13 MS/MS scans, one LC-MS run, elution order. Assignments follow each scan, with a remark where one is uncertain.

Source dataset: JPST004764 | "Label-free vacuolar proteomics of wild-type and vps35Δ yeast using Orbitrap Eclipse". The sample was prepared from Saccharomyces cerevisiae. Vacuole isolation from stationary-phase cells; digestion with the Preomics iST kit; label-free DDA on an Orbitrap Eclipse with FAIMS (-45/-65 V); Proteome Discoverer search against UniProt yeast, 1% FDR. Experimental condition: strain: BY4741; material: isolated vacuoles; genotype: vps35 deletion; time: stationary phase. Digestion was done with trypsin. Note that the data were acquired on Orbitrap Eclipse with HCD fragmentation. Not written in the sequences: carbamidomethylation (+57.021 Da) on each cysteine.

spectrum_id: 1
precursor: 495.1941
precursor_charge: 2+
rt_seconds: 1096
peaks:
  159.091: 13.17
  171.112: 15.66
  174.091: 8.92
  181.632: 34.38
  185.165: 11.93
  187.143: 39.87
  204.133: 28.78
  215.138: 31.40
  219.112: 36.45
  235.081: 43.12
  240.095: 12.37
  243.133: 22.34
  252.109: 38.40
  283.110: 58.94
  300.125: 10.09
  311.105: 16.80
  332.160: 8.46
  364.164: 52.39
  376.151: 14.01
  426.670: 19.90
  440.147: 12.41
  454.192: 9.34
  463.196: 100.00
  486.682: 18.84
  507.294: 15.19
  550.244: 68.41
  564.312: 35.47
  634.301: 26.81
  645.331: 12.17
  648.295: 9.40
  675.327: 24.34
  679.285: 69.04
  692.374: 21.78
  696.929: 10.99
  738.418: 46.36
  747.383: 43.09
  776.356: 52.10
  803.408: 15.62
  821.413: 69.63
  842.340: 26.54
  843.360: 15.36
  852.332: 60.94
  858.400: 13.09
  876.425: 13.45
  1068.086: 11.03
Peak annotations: y2 = 204.133, y3 = 364.164, y4 = 550.244, y5 = 679.285, y6 = 842.340, b2 = 311.105, b3 = 440.147, b3-CH4SO = 376.151, a2 = 283.110, prec-CH4SO++ = 463.196, prec-NH3++ = 486.682, Imm-W = 159.091
Leading candidate: M[Oxidation]YEWCGK, 99%
Modifications: oxidation on M1 | Formula: C43H60N10O13S2 | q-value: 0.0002 | Observed mass: 988.374 Da

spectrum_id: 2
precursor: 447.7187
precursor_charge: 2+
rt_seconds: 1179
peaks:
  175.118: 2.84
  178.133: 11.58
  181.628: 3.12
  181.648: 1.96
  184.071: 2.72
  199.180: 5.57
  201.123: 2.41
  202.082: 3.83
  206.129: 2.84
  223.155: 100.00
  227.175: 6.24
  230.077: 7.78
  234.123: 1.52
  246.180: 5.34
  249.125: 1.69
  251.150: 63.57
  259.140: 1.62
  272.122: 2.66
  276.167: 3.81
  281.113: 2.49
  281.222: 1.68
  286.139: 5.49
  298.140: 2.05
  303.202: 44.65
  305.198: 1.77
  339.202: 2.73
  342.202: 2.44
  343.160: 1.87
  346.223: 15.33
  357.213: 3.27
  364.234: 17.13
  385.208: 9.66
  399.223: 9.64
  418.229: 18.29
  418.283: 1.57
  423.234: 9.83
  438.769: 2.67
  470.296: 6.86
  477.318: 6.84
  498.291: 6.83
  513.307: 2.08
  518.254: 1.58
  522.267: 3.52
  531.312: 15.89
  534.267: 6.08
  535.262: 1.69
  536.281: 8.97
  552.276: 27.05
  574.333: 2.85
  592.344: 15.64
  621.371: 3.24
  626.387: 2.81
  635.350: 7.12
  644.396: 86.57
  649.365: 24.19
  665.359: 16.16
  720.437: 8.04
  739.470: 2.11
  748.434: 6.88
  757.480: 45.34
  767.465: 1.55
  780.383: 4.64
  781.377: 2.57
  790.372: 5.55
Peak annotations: y1 = 175.118, y2 = 276.167, y3 = 423.234, y4 = 552.276, y5 = 665.359, y6 = 780.383, b2 = 230.077, b3 = 343.160, y2-NH3 = 259.140, y4-H2O = 534.267, a2 = 202.082
Leading candidate: NDIEFTR, 90%
Modifications: none | Formula: C38H59N11O14 | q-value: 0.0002 | Observed mass: 893.423 Da

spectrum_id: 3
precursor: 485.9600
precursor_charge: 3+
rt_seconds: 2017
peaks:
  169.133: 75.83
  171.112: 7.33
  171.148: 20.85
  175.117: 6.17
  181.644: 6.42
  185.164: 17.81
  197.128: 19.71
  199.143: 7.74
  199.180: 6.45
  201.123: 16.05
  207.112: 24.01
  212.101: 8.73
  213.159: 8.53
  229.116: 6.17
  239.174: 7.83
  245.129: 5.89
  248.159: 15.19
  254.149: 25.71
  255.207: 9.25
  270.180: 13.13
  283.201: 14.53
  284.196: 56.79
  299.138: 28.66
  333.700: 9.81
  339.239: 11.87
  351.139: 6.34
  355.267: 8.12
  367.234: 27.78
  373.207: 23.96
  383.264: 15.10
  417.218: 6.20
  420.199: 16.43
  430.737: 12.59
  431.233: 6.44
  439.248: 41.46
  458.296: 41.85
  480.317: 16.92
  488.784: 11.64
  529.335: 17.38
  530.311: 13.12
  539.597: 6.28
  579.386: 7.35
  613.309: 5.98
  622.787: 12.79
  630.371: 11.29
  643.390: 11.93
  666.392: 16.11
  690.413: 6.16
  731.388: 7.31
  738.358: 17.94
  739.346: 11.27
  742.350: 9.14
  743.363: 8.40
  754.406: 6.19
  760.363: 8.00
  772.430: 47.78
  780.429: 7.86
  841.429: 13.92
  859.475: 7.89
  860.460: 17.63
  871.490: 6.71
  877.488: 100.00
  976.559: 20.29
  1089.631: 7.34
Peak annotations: y2 = 248.159, y4 = 458.296, y5 = 529.335, y6 = 666.392, y6++ = 333.700, y7 = 780.429, y8 = 877.488, y8++ = 439.248, y9 = 976.559, y9++ = 488.784, y10 = 1089.631, y12++ = 630.371, b2 = 197.128, b3 = 254.149, b4 = 367.234, b5 = 480.317, b6 = 579.386, y8-H2O = 859.475, y8-NH3 = 860.460, y8-NH3++ = 430.737, a2 = 169.133, a4 = 339.239, int. GI = 171.112, int. IV-CO = 185.164, int. PN = 212.101, int. IV = 213.159, int. VGI = 270.180, int. GII = 284.196, int. VGII = 383.264, int. PNHA = 420.199
Leading candidate: PVGIIVPNHAPLTK, 99%
Modifications: none | Formula: C68H114N18O17 | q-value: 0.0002 | Observed mass: 1454.858 Da

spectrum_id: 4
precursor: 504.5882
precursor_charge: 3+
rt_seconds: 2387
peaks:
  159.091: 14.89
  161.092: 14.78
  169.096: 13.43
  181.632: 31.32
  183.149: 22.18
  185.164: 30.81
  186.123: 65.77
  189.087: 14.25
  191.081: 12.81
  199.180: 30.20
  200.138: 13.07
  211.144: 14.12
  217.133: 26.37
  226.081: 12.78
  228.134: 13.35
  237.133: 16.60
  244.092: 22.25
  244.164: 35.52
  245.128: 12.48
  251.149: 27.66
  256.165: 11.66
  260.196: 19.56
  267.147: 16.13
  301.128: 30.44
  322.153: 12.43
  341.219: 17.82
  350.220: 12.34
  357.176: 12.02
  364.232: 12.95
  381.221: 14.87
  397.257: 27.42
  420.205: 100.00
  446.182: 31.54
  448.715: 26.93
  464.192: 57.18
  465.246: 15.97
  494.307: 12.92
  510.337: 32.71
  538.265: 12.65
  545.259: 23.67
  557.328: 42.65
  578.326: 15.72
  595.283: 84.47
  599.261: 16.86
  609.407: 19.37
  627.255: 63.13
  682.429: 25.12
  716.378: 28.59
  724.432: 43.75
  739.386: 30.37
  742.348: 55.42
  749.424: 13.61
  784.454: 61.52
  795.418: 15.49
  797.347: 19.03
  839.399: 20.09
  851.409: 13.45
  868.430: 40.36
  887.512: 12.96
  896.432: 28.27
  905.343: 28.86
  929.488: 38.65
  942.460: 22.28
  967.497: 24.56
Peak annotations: y2 = 244.164, y3 = 381.221, y4 = 494.307, y6 = 739.386, y7 = 868.430, y8 = 967.497, b2 = 189.087, b5 = 545.259, y7-NH3 = 851.409, a2 = 161.092
Leading candidate: STENIVENMLHPK, 90%
Modifications: none | Formula: C64H106N18O22S | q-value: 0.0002 | Observed mass: 1510.743 Da

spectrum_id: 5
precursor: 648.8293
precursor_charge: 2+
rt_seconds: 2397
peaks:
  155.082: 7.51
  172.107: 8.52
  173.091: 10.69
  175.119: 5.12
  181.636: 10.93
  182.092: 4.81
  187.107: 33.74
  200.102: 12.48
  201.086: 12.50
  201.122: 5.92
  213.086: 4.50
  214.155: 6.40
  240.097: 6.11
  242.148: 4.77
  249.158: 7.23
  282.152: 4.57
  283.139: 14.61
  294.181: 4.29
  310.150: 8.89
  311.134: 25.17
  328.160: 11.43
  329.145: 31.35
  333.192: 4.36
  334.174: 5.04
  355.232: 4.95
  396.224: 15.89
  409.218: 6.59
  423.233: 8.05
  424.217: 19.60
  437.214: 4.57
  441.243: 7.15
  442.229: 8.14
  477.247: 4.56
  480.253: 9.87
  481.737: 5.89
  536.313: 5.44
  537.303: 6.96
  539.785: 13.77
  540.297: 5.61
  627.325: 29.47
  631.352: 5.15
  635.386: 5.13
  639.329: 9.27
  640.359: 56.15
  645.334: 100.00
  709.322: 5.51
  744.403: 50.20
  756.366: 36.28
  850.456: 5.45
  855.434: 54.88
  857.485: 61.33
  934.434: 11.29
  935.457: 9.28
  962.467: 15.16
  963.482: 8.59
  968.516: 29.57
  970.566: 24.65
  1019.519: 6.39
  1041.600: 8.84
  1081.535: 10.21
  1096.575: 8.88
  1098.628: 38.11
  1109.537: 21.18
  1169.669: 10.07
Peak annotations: y1 = 175.119, y3 = 409.218, y4 = 480.253, y5 = 627.325, y6 = 756.366, y7 = 855.434, y8 = 968.516, y9 = 1096.575, b2 = 201.086, b3 = 329.145, b4 = 442.229, y9-H2O++ = 539.785, b3-H2O = 311.134, b4-H2O = 424.217, a2 = 173.091
Leading candidate: AEQIVEFAAYR, 99%
Modifications: none | Formula: C59H89N15O18 | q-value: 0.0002 | Observed mass: 1295.644 Da

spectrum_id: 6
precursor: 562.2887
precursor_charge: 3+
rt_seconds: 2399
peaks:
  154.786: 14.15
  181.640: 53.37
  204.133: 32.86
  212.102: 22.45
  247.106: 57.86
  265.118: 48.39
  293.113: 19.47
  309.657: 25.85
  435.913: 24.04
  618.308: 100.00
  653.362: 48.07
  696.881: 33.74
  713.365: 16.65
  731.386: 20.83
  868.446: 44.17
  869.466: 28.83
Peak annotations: y2 = 204.133, y6 = 618.308, y6++ = 309.657, y7 = 731.386, y8 = 868.446, y12++ = 653.362, y13++ = 696.881, b2 = 293.113, a2 = 265.118, int. PN = 212.102
Leading candidate: EYSPNLIHLPTTN[Deamidated]GK, 85%
Modifications: deamidation on N13 | Formula: C75H117N19O25 | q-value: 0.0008 | Observed mass: 1683.844 Da

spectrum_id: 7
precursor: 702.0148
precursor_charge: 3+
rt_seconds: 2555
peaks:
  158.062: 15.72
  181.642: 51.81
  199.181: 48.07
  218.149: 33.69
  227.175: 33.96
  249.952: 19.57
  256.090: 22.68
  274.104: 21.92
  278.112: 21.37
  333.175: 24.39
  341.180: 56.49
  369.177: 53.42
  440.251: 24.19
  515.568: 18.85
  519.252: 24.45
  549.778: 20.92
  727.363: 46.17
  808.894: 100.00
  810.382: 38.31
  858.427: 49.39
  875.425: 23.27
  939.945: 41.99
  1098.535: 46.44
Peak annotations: y2 = 218.149, y3 = 333.175, y4 = 519.252, y10 = 1098.535, y10++ = 549.778, y13++ = 727.363, y14++ = 808.894, y15++ = 858.427, b3 = 274.104, b3-H2O = 256.090, b4-H2O = 369.177, int. YN = 278.112
Leading candidate: EGSLVYNLQAHNASVWDAK picked at isotope +2, 90%
Modifications: none | Formula: C93H140N26O30 | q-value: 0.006 | Observed mass: 2103.023 Da (M+2 peak)

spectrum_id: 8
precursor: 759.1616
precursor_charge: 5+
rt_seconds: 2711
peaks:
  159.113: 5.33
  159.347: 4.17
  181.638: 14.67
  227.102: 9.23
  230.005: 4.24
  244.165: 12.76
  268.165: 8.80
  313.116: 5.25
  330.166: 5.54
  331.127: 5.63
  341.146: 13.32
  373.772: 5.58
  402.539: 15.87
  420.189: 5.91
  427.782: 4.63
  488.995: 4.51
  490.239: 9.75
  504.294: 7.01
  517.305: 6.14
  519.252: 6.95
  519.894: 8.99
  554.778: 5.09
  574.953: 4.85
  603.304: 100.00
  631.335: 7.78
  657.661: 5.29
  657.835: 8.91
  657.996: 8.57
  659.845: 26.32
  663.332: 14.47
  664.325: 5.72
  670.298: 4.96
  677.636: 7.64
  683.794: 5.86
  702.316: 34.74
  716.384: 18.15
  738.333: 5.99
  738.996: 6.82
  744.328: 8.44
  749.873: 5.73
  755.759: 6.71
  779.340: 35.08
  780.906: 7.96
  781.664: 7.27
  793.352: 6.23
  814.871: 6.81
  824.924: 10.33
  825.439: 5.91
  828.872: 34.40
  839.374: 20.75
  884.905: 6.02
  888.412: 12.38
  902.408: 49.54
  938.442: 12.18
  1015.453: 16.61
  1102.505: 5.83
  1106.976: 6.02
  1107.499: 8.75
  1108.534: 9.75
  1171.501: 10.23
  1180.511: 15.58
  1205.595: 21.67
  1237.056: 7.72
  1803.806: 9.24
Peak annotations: y4 = 490.239, y6 = 702.316, y7 = 839.374, y7++ = 420.189, y8 = 938.442, y10++ = 554.778, y11 = 1205.595, y11++ = 603.304, y11+++ = 402.539, y12++ = 659.845, y13++ = 716.384, y14++ = 780.906, y18+++ = 663.332, b13++ = 779.340, b13+++ = 519.894, b14++ = 828.872, b15 = 1803.806, b15++ = 902.408, b17++ = 1015.453, b19+++ = 744.328, b20++ = 1180.511, b21++ = 1237.056, b19-H2O++ = 1106.976, b20-H2O++ = 1171.501, int. PE = 227.102, int. PAV = 268.165, int. ENS-H2O = 313.116, int. SEI = 330.166, int. ENS = 331.127, int. PEN = 341.146, int. PAVVH = 504.294, int. PENSEI = 670.298
Leading candidate: AFHSLYEGRHEDDVFPENSEIIPAVVHPDSNNR picked at isotope +1, 90%
Modifications: none | Formula: C166H244N48O55 | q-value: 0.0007 | Observed mass: 3790.772 Da (M+1 peak)

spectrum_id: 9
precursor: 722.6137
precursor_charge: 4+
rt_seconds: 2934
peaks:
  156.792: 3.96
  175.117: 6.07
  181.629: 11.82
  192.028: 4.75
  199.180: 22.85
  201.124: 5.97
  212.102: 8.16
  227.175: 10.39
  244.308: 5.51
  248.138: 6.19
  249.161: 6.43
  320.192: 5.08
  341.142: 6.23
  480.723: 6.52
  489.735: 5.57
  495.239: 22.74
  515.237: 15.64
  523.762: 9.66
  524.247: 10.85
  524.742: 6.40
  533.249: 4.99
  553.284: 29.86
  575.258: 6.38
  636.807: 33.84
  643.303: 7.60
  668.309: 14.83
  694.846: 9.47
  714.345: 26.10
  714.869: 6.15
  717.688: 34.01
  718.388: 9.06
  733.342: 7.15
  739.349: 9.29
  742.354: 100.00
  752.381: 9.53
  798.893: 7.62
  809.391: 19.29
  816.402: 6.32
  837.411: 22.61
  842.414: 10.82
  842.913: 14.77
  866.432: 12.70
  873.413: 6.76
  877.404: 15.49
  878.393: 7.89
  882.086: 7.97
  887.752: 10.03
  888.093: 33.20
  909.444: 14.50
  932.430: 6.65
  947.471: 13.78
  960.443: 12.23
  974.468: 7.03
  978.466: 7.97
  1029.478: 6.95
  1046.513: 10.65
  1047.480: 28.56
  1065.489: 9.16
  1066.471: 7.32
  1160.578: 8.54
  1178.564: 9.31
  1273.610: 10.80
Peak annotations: y1 = 175.117, y5 = 553.284, y6 = 668.309, y7 = 739.349, y9 = 909.444, y10 = 1046.513, y10++ = 523.762, y12++ = 636.807, y14++ = 742.354, y14+++ = 495.239, y15++ = 798.893, y16++ = 842.414, y18++ = 974.468, y25+++ = 887.752, b2 = 227.175, y10-NH3 = 1029.478, y14-H2O++ = 733.342, y24-H2O++ = 1273.610, a2 = 199.180, int. SI = 201.124, int. PN = 212.102, int. NPE = 341.142, int. PNPEH = 575.258, y16++ iso1 = 842.913
Leading candidate: IIPPYGIDAYTSIPNPEHAVAN[Deamidated]GPSHR, 90%
Modifications: deamidation on N22 | Formula: C130H195N35O40 | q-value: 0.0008 | Observed mass: 2886.426 Da

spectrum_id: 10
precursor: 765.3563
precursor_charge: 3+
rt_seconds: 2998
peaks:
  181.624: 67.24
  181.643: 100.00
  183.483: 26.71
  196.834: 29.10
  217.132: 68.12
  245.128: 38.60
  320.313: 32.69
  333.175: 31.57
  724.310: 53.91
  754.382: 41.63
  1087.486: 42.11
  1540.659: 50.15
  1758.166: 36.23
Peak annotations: y3 = 333.175, y6 = 724.310, y13 = 1540.659, b2 = 245.128, b7 = 754.382, a2 = 217.132
Leading candidate: PFLSTHAPIENDTFFEDADK, 60%
Observed mass: 2293.047 Da

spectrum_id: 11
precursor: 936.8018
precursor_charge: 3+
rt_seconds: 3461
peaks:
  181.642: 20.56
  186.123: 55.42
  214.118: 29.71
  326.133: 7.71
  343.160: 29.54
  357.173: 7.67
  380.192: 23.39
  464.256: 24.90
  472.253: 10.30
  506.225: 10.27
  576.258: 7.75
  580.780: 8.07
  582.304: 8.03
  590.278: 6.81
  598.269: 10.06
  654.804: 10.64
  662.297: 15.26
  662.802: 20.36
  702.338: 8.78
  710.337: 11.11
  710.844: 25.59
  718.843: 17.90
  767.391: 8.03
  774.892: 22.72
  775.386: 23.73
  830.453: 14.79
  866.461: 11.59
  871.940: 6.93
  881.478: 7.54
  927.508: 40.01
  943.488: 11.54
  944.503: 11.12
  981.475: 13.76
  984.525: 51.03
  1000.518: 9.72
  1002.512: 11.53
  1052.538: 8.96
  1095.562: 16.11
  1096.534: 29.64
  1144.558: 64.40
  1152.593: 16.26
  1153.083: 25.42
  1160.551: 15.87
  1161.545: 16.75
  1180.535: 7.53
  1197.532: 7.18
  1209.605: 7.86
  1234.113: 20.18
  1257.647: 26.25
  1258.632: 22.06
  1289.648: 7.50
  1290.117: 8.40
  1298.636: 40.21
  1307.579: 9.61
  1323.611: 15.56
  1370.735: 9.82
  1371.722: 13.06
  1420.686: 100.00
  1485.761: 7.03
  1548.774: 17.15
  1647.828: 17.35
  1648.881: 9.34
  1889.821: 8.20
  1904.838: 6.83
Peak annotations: y8 = 830.453, y9 = 927.508, y9++ = 464.256, y10 = 984.525, y11 = 1144.558, y12 = 1257.647, y13 = 1370.735, b3 = 380.192, b11++ = 598.269, b12 = 1323.611, b12++ = 662.297, b13++ = 718.843, b14++ = 775.386, b13-NH3++ = 710.337, b14-CH4SO = 1485.761, b12++ iso1 = 662.802, b13-NH3++ iso1 = 710.844
Leading candidate: EHLPAATM[Oxidation]DNVQILICGPPAMVASVR picked at isotope +2, 90%
Modifications: oxidation on M8 | Formula: C120H200N34O37S3 | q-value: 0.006 | Observed mass: 2807.384 Da (M+2 peak)

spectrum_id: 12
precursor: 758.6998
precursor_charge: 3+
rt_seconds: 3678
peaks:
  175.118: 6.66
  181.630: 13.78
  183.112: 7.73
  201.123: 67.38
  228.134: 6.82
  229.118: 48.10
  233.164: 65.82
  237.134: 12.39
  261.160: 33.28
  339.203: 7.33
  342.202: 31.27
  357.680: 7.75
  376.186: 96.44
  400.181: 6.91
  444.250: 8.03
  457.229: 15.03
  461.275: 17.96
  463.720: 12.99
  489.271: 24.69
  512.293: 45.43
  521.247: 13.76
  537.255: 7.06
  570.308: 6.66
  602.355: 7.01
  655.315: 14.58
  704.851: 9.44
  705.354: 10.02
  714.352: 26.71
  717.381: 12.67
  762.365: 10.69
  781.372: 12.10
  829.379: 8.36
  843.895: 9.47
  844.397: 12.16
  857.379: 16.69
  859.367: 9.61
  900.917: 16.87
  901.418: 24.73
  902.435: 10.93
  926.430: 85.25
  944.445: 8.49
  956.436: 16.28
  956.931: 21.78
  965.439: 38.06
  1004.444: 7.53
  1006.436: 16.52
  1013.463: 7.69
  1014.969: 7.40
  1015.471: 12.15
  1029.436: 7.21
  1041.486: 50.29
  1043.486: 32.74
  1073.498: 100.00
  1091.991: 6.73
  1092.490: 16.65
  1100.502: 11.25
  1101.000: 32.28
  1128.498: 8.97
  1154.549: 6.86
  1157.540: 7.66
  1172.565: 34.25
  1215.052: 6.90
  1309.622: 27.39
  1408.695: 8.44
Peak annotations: y6 = 781.372, y8 = 1041.486, y8++ = 521.247, b2 = 229.118, b8 = 859.367, b9 = 1006.436, y7-H2O = 926.430, y7-H2O++ = 463.720, a2 = 201.123
Leading candidate: IDESEVGEFIIPYYVQDEK picked at isotope +1, 80%
Observed mass: 2273.078 Da (M+1 peak)

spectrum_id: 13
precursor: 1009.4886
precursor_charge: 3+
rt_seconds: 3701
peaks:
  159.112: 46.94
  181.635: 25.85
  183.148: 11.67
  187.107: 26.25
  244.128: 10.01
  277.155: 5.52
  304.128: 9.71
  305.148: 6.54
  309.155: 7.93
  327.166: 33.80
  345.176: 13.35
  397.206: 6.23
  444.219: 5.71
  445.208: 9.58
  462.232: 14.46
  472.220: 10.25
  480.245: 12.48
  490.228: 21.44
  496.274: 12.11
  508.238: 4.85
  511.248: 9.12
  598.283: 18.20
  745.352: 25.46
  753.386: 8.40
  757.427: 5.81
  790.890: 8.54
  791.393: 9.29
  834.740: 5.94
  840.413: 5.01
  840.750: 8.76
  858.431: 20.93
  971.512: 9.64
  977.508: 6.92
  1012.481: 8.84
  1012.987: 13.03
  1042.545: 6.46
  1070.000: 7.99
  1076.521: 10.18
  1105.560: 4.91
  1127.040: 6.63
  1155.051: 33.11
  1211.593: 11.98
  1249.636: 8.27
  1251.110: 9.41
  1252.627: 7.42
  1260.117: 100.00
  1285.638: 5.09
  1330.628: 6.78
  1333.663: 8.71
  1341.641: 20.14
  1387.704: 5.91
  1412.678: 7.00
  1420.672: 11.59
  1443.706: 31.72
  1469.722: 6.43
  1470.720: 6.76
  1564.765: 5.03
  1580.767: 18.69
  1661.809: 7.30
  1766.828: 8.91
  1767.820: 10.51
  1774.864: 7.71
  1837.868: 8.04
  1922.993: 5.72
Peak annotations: y3 = 397.206, y4 = 511.248, y5 = 598.283, y6 = 745.352, y7 = 858.431, y8 = 971.512, y9 = 1042.545, y11 = 1285.638, y13 = 1443.706, y14 = 1580.767, y14++ = 790.890, y15 = 1766.828, y16 = 1837.868, y17++ = 1012.481, y18++ = 1070.000, y20++ = 1155.051, y21++ = 1211.593, y22++ = 1260.117, y23++ = 1341.641, y25++ = 1420.672, b2 = 187.107, b3 = 244.128, b4 = 345.176, b5 = 508.238, y7-H2O = 840.413, y22-H2O++ = 1251.110, b4-H2O = 327.166, b5-H2O = 490.228, b20-NH3++ = 1076.521, a2 = 159.112, a5 = 480.245, int. LFSN = 462.232, int. GLDW = 472.220, int. PIGLD = 496.274, y14++ iso1 = 791.393, y17++ iso1 = 1012.987, y15 iso1 = 1767.820
Leading candidate: SVGTYPIGLDWAWHGTENALLFSNSYK, 99%
Modifications: none | Formula: C141H200N34O41 | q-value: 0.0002 | Observed mass: 3025.444 Da